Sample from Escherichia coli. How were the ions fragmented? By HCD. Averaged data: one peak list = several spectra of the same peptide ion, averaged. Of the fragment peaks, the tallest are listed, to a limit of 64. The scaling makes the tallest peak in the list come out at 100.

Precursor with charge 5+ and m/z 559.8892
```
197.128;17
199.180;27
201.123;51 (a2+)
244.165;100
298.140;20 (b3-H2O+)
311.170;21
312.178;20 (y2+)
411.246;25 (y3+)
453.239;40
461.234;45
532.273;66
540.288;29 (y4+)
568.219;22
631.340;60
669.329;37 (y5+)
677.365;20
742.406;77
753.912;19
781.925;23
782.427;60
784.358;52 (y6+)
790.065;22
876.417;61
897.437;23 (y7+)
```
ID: IDSLTAVSRQDEKLDINIDEEVHR (good)
Calculated mass: 2794.4097 Da; Matched intensity: 27%; Bond coverage: 6 of 23; Stretches of unproven order: I1-N17, H23-R24